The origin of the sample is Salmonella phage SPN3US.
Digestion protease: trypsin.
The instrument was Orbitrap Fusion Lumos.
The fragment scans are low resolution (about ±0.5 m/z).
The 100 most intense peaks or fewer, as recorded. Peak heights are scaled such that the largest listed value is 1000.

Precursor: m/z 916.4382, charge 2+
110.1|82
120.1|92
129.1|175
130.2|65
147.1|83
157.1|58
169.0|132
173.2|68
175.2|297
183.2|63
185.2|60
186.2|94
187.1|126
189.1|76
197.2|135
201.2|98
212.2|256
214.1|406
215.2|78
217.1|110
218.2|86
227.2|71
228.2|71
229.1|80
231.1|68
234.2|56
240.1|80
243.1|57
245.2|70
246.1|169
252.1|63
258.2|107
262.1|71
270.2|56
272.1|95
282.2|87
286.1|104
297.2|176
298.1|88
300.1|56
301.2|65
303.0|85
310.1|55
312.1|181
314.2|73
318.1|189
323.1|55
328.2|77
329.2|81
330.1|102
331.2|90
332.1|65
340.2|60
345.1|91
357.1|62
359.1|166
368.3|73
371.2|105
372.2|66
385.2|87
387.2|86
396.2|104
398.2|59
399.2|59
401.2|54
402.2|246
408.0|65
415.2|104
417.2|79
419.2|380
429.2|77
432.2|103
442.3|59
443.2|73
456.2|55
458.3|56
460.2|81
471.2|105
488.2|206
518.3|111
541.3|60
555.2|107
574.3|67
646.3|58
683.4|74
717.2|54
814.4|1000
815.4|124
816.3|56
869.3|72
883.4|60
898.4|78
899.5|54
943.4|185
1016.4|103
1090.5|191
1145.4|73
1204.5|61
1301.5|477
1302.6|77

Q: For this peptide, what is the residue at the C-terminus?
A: R = arginine.

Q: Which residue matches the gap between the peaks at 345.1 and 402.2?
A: With a residue mass of 57.0, glycine (G) matches the gap of 57.1.

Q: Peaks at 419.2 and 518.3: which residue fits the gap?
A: The gap amounts to 99.1; the matching residue is valine (V) at residue mass 99.1.

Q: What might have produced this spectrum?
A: VNMGEPNFEPAQVPFR (fairly high)

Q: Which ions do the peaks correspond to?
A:
814.4  y7
1301.5  y11
214.1  b2
419.2  y3
175.2  y1
402.2  b4
1090.5  y9
943.4  y8
197.2  b2-NH3
815.4  y7 M+1
518.3  y4
186.2  a2
120.1  imm(F)
345.1  b3
385.2  b4-NH3
328.2  b3-NH3
1302.6  y11 M+1
1204.5  y10
157.1  y1-H2O
646.3  y5
401.2  y3-H2O